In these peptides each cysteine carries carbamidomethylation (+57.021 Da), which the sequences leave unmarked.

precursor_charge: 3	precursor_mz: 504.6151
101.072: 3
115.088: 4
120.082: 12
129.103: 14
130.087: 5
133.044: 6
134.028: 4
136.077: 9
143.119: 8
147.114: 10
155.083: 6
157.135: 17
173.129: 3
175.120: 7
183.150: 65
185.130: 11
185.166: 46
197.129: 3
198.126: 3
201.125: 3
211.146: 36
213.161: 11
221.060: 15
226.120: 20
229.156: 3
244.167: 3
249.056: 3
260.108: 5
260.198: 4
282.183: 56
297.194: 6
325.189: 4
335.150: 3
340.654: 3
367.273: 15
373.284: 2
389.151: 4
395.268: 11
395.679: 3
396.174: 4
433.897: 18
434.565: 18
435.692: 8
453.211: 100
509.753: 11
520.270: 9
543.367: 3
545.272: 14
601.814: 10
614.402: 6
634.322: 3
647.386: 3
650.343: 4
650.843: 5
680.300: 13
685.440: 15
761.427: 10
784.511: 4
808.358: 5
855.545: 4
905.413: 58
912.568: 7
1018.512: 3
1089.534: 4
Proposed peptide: VIPLAIPQCGKCR (confidence 99%)
Modified residues: only the fixed ones; Molecular formula: C65H114N20O17S2; Precursor mass error: +8.1 ppm; Bonds covered: 10 of 12; From protein: Alcohol dehydrogenase 1A (ADH1A, P07327)
Matched peaks:
453.211	y7(2+)
905.413	y7
282.183	internal-PLA
185.166	a2
433.897	y11(3+)
545.272	y9(2+)
680.300	y5
395.268	internal-IPLA
213.161	b2
509.753	y8(2+)
601.814	y10(2+)
520.270	y4
175.120	y1
133.044	imm C(cam)
650.843	y11(2+) iso1
808.358	y6
396.174	y6-17(2+)
650.343	y11(2+)
1089.534	y9
101.072	imm Q
335.150	y2
340.654	y5(2+)

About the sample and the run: Sample: Homo sapiens. Conditions of this sample: method: Q Exactive, LC-MS/MS. Digestion of the proteins employed trypsin. Fragmentation was carried out by HCD.